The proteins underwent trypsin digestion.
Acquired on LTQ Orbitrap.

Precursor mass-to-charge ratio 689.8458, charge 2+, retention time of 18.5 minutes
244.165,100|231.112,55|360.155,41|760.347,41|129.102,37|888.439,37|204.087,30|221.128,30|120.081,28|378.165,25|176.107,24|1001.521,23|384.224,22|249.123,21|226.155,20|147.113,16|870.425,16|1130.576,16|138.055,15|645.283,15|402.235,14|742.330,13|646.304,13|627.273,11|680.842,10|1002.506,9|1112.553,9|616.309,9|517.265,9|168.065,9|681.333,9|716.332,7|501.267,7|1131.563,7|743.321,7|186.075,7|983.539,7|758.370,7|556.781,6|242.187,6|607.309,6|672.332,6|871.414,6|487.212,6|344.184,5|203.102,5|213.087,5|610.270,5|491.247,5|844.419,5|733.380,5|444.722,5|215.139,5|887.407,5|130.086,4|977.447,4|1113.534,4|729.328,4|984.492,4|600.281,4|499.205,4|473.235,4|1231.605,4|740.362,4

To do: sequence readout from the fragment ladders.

The precursor's neutral mass is 1377.677 Da, given m/z 689.8458 and charge 2+.

Take water plus a proton (19.018) as the start and read the y series from the C-terminus:
y1 147.113: +128.095 = K
y2 244.165: +97.052 = P
y4 402.235: +158.070 = possibly A + S, or G + T
y5 517.265: +115.030 = D
y6 646.304: +129.039 = E
y7 760.347: +114.043 = N
y8 888.439: +128.092 = K
y9 1001.521: +113.082 = L/I
y10 1130.576: +129.055 = E
y11 1231.605: +101.029 = T
Subtracting the last y ion from MH+: 147.08 = F

We read the b series from the N-terminus, starting from a proton (1.007):
b2 249.123: +248.116 = possibly F + T
b3 378.165: +129.042 = E
b4 491.247: +113.082 = L/I
b6 733.380: +242.133 = possibly E + L/I, or K + N
b8 977.447: +244.067 = possibly D + E

From these steps alone: FTELKNED{158.070}PK. Leu and Ile weigh the same, so both are written L.

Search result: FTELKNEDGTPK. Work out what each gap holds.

158.070 Da is GT, whose residues add up to 158.069.
The whole peptide comes to 1377.678 Da, against 1377.677 measured.

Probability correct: 0.99
Explained peaks:
m/z 147.113: y1 +K
m/z 244.165: y2 +P
m/z 402.235: y4 +GT
m/z 517.265: y5 +D
m/z 646.304: y6 +E
m/z 760.347: y7 +N
m/z 888.439: y8 +K
m/z 444.722: y8^2+
m/z 1001.521: y9 +L
m/z 501.267: y9^2+
m/z 1130.576: y10 +E
m/z 1231.605: y11 +T
m/z 616.309: y11^2+
m/z 249.123: b2 +FT
m/z 378.165: b3 +E
m/z 491.247: b4 +L
m/z 733.380: b6 +KN
m/z 977.447: b8 +ED
m/z 129.102: y1-H2O
m/z 130.086: y1-NH3
m/z 226.155: y2-H2O
m/z 384.224: y4-H2O
m/z 742.330: y7-H2O
m/z 743.321: y7-NH3
m/z 870.425: y8-H2O
m/z 871.414: y8-NH3
m/z 984.492: y9-NH3
m/z 1112.553: y10-H2O
m/z 1113.534: y10-NH3
m/z 556.781: y10-H2O^2+
m/z 607.309: y11-H2O^2+
m/z 231.112: b2-H2O
m/z 360.155: b3-H2O
m/z 473.235: b4-H2O
m/z 844.419: b7-H2O
m/z 221.128: a2
m/z 680.842: precursor-H2O^2+
m/z 681.333: precursor-NH3^2+
m/z 242.187: int. LK
m/z 344.184: int. TEL
m/z 487.212: int. KNED
m/z 120.081: Imm-F